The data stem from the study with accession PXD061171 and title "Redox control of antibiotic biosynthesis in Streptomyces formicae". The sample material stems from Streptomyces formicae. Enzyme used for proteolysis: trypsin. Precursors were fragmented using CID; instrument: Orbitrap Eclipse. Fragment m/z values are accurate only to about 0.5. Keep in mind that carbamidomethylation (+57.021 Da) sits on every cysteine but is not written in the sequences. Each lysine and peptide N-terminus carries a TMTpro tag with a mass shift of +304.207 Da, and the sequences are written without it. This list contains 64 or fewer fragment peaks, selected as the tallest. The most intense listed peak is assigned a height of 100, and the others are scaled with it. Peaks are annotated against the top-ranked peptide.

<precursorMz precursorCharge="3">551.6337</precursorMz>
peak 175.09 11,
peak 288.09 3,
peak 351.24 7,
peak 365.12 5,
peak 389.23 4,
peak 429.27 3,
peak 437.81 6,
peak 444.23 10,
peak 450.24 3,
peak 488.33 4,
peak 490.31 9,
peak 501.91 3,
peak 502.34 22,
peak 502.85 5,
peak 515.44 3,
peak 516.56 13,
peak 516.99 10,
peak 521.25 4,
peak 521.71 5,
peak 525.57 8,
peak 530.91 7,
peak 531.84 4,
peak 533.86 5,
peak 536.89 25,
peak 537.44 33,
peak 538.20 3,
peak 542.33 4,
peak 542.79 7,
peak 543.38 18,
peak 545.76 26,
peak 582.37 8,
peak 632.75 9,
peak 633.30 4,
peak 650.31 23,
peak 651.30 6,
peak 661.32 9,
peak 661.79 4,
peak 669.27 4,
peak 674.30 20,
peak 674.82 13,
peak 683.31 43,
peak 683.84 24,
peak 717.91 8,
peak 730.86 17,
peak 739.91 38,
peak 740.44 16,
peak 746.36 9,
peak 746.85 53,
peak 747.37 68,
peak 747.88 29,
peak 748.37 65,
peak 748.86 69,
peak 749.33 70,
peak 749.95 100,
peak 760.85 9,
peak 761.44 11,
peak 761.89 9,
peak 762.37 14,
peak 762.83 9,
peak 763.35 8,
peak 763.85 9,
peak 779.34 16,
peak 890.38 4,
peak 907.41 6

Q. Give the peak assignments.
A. 683.31 is b8 2+, 739.91 is b9 2+, 545.76 is prec-H2O 3+, 650.31 is y5, 502.34 is b5 2+, 674.30 is b8-H2O 2+, 543.38 is b2-NH3, 730.86 is b9-H2O 2+, 779.34 is y6, 762.37 is y6-NH3, 175.09 is y1, 746.36 is b3, 490.31 is y4, 632.75 is b7 2+, 582.37 is b6 2+, 437.81 is b4 2+, 651.30 is y5 isotope, 907.41 is y7, 542.33 is b2-H2O, 389.23 is y3, 288.09 is y2

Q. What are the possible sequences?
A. RVWQECTTLR, almost certain, 99%

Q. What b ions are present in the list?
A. b3, b4, b5, b6, b7, b8 and b9.

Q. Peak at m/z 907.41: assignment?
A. At m/z 907.41: y7, corresponding to the last 7 residues (QECTTLR), charge 1+.

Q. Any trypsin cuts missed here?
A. Missed after R1; count 1.

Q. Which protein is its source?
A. D-inositol 3-phosphate glycosyltransferase (KY5_0165c, A0A291Q0Y9), residues 29 to 38.